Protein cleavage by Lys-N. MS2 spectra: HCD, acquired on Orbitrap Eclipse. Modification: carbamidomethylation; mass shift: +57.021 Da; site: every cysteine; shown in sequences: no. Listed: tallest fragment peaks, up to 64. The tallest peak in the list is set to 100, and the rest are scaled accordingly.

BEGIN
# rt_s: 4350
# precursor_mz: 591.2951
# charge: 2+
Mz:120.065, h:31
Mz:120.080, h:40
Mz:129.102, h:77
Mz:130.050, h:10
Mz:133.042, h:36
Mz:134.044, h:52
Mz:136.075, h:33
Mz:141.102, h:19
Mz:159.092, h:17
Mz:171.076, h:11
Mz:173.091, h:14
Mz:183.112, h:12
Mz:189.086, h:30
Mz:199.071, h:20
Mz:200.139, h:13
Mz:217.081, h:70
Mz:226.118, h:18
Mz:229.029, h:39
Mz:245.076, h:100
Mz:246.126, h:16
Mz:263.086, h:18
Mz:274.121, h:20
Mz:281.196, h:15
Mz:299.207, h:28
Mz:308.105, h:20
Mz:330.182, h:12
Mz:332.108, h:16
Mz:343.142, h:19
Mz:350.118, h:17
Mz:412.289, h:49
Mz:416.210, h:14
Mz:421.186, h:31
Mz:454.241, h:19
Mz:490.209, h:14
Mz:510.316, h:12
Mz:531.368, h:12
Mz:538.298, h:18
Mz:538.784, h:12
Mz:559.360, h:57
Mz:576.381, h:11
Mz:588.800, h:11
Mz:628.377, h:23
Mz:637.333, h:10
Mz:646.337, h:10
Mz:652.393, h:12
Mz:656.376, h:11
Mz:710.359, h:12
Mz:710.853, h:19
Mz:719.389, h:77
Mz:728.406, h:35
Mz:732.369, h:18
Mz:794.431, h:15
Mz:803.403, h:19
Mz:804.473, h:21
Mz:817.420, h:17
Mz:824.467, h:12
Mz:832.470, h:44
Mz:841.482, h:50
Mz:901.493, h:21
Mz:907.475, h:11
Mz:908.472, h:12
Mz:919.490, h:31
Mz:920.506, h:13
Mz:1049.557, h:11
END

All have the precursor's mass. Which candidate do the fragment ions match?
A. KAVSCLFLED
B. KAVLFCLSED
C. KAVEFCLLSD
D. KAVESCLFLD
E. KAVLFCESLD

(B)

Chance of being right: 99%
What each peak is:
120.080,F immonium
133.042,C(cam) immonium
134.044,y1
183.112,b2-NH3
200.139,b2
245.076,y2-H2O
263.086,y2
281.196,b3-H2O
299.207,b3
332.108,y3-H2O
350.118,y3
412.289,b4
421.186,internal-LFC
559.360,b5
719.389,b6
804.473,a7
832.470,b7
901.493,b8-H2O
Probably mixed in: KWIDIHNPATNEVIGRVPQAT, charge 4, m/z 590.57; its peaks: y1 120.065, y4 416.210, b5 656.376, y7 728.406, y8 841.482, b7 907.475